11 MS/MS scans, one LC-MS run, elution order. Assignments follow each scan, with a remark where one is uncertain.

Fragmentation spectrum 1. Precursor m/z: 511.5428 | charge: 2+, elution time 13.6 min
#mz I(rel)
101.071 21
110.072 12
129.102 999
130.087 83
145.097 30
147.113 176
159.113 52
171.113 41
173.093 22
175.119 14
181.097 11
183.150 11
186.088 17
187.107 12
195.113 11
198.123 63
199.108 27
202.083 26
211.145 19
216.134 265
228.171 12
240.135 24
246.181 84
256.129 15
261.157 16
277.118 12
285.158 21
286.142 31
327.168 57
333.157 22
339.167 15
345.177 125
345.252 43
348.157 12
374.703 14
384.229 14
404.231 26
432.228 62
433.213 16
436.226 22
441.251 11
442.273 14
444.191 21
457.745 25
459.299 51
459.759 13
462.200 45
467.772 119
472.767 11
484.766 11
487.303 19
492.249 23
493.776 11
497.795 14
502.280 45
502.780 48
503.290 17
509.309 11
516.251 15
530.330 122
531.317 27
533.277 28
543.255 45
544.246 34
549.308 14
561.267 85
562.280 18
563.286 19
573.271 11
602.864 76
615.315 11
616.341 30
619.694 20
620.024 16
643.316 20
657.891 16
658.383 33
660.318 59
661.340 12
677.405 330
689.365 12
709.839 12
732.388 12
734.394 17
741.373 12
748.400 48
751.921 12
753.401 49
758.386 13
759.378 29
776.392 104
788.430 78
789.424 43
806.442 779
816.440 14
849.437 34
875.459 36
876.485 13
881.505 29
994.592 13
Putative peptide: unknown
Some peaks fit a peptide that may have been co-isolated: SKEFANVVK, charge 2, m/z 511.29; its peaks: 147.113 (y1+), 216.134 (b2+), 246.181 (y2+), 345.177 (b3+), 345.252 (y3+), 530.330 (y5+), 563.286 (b5+), 776.392 (b7+), 806.442 (y7+), 875.459 (b8+)

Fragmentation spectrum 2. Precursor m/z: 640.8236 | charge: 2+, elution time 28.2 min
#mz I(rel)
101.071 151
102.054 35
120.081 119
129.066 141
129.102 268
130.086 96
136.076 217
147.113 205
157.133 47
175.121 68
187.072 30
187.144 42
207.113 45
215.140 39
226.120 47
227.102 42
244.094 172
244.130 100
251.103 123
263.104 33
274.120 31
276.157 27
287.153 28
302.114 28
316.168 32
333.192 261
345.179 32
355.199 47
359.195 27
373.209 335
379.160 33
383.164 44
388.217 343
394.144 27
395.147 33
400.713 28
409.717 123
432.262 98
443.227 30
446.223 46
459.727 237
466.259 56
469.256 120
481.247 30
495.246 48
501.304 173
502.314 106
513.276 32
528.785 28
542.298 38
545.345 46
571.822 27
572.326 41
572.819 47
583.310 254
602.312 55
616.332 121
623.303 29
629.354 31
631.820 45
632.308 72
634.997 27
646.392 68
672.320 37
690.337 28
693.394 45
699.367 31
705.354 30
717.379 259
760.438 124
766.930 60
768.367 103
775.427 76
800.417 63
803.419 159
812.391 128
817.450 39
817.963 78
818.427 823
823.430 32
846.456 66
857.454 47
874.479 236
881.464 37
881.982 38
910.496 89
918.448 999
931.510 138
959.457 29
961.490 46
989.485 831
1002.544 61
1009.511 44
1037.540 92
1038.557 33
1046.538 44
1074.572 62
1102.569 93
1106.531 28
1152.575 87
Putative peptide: GADYNNTLVWK
P(correct): 90%
Fragment ions: 129.102 (y1-H2O+), 333.192 (y2+), 874.479 (y7+), 136.076 (immonium Y), 147.113 (y1+), 244.094 (b3+), 101.071 (a2+), 129.066 (b2+), 760.438 (y6+), 432.262 (y3+), 130.086 (y1-NH3+), 1037.540 (y8+), 1152.575 (y9+), 632.308 (precursor-NH3++), 646.392 (y5+), 857.454 (y7-NH3+), 545.345 (y4+), 316.168 (y2-NH3+), 443.227 (int NNTL)

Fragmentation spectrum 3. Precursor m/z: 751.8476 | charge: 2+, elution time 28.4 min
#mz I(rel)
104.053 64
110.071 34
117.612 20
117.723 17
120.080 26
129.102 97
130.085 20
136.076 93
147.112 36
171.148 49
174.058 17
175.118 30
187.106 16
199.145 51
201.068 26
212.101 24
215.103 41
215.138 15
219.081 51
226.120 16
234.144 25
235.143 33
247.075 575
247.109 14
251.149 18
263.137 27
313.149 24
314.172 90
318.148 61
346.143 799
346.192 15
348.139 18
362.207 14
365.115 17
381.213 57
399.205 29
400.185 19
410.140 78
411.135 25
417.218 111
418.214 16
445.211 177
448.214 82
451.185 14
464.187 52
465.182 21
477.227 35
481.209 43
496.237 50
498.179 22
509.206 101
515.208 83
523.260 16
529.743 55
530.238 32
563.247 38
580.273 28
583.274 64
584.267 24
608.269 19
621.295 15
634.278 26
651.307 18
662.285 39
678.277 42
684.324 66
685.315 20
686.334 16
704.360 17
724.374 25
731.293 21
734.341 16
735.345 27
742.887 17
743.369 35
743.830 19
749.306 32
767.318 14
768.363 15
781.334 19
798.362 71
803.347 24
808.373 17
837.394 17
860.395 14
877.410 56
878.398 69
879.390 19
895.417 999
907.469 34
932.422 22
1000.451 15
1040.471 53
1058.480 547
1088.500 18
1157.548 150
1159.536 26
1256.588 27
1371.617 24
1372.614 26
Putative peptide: not identified

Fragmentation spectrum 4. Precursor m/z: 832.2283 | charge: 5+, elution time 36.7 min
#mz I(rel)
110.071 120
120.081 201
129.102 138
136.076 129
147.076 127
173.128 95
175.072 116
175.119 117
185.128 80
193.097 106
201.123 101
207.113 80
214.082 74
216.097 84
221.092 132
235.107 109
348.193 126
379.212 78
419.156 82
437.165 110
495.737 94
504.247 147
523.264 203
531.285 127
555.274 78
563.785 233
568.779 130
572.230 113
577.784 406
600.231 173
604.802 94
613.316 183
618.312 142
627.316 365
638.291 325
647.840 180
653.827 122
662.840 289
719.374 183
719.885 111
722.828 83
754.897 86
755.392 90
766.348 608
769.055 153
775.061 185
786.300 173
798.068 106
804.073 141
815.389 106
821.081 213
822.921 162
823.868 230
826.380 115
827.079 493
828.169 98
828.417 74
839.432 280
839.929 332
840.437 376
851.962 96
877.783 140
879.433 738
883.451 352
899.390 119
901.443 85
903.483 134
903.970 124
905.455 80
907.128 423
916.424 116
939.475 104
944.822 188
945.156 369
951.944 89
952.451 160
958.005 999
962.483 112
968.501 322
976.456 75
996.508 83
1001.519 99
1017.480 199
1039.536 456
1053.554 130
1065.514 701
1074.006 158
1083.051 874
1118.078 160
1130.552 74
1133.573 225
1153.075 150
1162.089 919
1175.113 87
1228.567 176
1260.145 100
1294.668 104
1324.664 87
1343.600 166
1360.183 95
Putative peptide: not identified
Some peaks fit a peptide that may have been co-isolated: GYTDYWLQDGSFGR, charge 2, m/z 832.87; its peaks: 175.119 (y1+), 221.092 (b2+), 437.165 (b4+), 523.264 (y5+), 600.231 (b5+), 638.291 (y6+), 766.348 (y7+), 879.433 (y8+), 899.390 (b7+), 1065.514 (y9+), 1228.567 (y10+), 1343.600 (y11+)

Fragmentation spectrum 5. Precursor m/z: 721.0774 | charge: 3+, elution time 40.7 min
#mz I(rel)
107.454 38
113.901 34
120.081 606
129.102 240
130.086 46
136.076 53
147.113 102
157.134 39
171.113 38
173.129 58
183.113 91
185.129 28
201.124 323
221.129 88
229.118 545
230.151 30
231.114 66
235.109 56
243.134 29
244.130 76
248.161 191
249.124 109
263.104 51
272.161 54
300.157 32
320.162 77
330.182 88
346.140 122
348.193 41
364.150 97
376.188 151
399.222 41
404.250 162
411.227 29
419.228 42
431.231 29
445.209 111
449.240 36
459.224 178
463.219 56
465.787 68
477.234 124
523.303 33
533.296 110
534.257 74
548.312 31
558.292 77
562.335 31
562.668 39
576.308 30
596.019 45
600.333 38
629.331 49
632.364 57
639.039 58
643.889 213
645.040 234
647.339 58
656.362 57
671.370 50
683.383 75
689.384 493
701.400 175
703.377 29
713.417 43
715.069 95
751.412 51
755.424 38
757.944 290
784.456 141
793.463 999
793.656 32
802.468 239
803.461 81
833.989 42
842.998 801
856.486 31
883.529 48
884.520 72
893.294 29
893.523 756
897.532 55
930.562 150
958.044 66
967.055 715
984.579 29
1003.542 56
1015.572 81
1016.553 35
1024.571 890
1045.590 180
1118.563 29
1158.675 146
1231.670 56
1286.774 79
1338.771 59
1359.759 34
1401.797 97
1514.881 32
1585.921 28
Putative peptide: no peptide assigned

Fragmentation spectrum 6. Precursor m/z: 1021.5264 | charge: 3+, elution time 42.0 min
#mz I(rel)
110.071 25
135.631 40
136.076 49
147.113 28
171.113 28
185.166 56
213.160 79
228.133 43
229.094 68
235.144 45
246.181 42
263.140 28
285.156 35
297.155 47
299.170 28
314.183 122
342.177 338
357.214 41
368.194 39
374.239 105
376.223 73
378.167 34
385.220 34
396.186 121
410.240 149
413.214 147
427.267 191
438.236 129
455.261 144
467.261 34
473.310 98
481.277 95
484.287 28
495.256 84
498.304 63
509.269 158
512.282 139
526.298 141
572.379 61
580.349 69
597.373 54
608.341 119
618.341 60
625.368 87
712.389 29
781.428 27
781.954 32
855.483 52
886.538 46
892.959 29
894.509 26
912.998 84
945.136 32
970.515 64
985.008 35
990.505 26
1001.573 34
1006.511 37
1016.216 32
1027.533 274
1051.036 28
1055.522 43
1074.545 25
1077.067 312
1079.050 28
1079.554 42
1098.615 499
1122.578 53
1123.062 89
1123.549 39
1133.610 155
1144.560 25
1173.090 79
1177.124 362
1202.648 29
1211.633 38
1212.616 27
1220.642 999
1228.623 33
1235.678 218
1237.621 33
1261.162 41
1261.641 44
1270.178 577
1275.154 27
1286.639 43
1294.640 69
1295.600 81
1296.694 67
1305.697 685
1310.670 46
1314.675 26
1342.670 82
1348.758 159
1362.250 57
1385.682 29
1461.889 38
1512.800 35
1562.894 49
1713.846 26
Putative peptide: IVYVDQTSGMALALTDLQHSGTGDLSLEK
P(correct): 75%
Fragment ions: 213.160 (b2+), 1173.090 (y23++), 376.223 (b3+), 1294.640 (y25++), 185.166 (a2+), 1122.578 (y22++), 136.076 (immonium Y), 1079.554 (y21++ M+1), 1006.511 (y10+), 985.008 (y19++), 1228.623 (y24-NH3++), 1237.621 (b24++), 1385.682 (b27-NH3++), 892.959 (y17++), 1079.050 (y21++), 147.113 (y1+), 1713.846 (y16+), 110.071 (immonium H)
Probable second peptide in the scan: IGGNIAVSSLVNDDFTILHPDNTVVVQVK, charge 3, m/z 1022.21; its peaks: 171.113 (b2+), 228.133 (b3+), 246.181 (y2+), 342.177 (b4+), 374.239 (y3+), 455.261 (b5+), 473.310 (y4+), 526.298 (b6+), 572.379 (y5+), 625.368 (b7+), 886.538 (y8+), 1001.573 (y9+), 1098.615 (y10+), 1235.678 (y11+), 1348.758 (y12+), 1562.894 (y14+)

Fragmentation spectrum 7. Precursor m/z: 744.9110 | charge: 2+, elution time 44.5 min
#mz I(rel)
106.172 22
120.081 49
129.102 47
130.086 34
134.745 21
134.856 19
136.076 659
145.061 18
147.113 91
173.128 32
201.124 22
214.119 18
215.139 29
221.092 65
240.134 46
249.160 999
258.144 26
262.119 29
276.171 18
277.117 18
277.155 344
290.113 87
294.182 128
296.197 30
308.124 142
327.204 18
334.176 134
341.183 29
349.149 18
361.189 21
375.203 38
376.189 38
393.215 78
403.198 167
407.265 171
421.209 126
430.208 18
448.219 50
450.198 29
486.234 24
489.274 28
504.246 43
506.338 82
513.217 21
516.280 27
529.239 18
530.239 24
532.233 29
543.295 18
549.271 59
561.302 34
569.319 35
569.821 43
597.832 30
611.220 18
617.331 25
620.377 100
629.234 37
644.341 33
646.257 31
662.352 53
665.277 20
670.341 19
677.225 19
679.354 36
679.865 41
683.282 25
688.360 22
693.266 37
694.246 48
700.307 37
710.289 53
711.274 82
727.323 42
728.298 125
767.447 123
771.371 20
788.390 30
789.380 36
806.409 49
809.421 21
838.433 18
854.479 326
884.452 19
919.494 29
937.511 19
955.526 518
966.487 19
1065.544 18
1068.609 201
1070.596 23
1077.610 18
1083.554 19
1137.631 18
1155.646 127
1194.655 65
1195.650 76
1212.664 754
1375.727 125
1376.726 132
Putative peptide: none found

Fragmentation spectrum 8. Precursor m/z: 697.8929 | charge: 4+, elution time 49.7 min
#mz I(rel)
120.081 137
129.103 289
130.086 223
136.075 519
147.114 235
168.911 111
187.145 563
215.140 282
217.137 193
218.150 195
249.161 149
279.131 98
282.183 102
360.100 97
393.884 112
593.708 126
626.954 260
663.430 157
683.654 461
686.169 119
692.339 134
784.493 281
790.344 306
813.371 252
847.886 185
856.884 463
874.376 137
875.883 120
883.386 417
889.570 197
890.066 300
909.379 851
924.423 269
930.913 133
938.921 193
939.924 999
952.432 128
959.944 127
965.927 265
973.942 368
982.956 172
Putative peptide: none found

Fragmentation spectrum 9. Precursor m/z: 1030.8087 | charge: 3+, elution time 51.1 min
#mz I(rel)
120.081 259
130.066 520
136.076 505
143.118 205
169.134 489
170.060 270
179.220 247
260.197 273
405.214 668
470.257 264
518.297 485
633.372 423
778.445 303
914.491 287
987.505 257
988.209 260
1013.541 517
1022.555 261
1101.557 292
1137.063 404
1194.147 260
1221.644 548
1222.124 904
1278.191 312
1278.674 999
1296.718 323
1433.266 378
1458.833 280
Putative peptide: HDLMNASFGSYGEMNKGWTADDAKGFIK
P(correct): 60%
Fragment ions: 136.076 (immonium Y), 778.445 (y7+), 260.197 (y2+), 120.081 (immonium F)

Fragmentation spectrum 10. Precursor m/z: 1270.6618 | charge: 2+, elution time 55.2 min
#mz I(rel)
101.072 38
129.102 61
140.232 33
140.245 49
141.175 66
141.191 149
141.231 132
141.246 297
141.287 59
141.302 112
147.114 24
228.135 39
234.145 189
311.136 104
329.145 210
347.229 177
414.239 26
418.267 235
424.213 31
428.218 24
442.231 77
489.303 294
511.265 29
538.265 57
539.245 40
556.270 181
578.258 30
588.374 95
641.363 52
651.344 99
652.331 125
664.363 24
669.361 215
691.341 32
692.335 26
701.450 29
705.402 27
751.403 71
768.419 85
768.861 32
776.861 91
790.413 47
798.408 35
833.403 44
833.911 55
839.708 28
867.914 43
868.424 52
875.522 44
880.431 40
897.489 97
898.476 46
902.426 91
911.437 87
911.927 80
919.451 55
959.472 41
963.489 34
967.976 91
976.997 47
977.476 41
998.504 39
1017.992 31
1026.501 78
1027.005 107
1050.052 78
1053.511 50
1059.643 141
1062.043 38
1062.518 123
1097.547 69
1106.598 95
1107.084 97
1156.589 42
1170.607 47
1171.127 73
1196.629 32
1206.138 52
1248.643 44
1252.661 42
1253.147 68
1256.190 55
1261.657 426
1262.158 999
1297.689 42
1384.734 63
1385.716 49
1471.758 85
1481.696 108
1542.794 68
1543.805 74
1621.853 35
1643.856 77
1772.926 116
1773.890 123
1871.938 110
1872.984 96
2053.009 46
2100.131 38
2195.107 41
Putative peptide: not identified

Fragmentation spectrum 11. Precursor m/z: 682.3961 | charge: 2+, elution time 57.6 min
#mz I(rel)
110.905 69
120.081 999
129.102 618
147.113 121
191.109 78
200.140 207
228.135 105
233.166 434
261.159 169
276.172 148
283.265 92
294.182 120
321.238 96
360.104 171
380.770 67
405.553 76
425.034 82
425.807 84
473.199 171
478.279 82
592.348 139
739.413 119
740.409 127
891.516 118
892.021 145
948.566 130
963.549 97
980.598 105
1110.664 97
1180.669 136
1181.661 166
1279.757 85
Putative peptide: unknown

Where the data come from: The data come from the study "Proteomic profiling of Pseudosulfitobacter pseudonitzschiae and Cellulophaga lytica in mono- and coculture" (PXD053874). Species in the dataset: Cellulophaga lytica and Pseudosulfitobacter pseudonitzschiae. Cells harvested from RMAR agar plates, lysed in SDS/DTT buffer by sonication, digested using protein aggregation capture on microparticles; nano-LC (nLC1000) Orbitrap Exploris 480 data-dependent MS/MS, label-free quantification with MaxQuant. Sample details: material: cells from agar colonies; medium: RMAR agar (1.2% agar). Peptides were produced with trypsin as the protease. Instrument = Orbitrap Exploris 480; fragmentation = HCD.